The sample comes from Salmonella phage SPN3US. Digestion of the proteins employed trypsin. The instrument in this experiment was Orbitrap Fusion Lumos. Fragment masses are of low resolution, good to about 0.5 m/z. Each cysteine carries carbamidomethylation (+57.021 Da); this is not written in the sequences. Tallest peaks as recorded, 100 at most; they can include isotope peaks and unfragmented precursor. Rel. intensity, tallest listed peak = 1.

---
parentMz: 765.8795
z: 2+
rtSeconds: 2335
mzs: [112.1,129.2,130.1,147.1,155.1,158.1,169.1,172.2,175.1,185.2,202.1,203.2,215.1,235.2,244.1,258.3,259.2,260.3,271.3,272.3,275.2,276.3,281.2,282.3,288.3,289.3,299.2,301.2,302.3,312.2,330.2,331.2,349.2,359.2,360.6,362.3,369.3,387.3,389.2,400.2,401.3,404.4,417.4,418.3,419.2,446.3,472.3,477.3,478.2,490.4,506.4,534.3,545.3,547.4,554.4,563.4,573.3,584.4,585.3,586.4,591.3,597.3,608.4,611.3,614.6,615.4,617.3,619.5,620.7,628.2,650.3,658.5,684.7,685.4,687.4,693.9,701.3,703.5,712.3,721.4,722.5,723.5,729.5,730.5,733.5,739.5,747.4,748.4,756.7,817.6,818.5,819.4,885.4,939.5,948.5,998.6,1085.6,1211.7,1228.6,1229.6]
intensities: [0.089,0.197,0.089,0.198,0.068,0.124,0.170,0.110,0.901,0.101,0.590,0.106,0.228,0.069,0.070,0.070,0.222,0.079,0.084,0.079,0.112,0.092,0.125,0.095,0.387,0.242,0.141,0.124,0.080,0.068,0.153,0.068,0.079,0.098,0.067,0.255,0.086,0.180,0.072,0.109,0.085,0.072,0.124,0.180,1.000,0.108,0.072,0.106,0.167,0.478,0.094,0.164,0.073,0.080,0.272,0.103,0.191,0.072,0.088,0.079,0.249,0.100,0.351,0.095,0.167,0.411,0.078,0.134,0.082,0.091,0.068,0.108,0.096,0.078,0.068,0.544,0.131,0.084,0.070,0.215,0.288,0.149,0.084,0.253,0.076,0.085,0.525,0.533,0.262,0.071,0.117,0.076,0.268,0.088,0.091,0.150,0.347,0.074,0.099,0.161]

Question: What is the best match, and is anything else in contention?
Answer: SGPGFSLSEDHAAKK
Conf.: high, 99%

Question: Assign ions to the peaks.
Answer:
| m/z | ion |
|---|---|
| 129.2 | y1-H2O |
| 147.1 | y1 |
| 258.3 | y2-NH3 |
| 271.3 | a4 |
| 275.2 | y2 |
| 281.2 | b4-H2O |
| 299.2 | b4 |
| 417.4 | y4 |
| 418.3 | a5 |
| 446.3 | b5 |
| 554.4 | y5 |
| 628.2 | b7-H2O |
| 693.9 | y13 2+ |
| 722.5 | y14 2+ |
| 733.5 | b8 |
| 885.4 | y8 |
| 998.6 | y9 |
| 1085.6 | y10 |

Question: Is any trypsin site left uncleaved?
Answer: Total missed: 1 (after K14).

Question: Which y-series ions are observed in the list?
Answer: y1, y2, y4, y5, y8, y9, y10, y13 and y14.